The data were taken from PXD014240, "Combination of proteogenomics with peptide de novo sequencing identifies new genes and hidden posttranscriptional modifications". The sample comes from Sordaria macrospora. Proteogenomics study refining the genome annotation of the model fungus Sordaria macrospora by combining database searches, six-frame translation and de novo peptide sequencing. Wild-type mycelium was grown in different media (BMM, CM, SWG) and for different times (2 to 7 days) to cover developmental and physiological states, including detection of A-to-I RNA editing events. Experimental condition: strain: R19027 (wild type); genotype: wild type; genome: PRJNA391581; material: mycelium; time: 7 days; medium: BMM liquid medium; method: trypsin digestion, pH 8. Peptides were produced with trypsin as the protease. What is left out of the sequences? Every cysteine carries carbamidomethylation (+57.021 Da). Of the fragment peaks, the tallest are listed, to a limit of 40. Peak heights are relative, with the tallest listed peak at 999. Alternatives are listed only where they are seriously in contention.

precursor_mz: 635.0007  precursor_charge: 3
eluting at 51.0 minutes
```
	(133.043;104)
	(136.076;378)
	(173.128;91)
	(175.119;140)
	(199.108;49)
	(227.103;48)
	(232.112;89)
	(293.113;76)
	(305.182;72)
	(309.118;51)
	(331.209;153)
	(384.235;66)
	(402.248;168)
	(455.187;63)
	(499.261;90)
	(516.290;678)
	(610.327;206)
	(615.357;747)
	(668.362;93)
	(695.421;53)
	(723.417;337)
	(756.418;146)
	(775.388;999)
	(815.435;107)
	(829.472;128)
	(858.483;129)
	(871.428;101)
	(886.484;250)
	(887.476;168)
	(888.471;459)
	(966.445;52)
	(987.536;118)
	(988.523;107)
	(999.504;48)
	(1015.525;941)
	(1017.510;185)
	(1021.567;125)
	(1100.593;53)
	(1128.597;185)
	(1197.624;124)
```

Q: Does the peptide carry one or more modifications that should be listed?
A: No reportable modification.

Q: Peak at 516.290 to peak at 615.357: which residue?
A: A residue mass of 99.068, that of valine (V), matches the observed gap of 99.067.

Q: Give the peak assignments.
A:
y1 175.119
y3 331.209
y4 402.248
y5 516.290
y6 615.357
y7 775.388
y8 888.471
y9 1017.510
b3 384.235
b5 610.327
b6 723.417
b7 886.484
b8 1015.525
b9 1128.597
y5-NH3 499.261
y9-H2O 999.504
a6 695.421
a7 858.483
internal PE-CO 199.108
internal PE 227.103
internal YE 293.113
immonium C(cam) 133.043
immonium Y 136.076

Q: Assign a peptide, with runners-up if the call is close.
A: LNRPELYELCVNAGVR (prob. 0.99)

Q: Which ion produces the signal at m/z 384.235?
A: The peak at m/z 384.235 is b3: the first 3 residues (LNR), charge 1+.

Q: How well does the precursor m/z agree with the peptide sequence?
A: Computed m/z 635.0000, giving +1.1 ppm error.

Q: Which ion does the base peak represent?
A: m/z 775.388 is due to y7, that is, the last 7 residues (CVNAGVR), charge 1+.

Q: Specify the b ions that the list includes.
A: b3, b5, b6, b7, b8 and b9.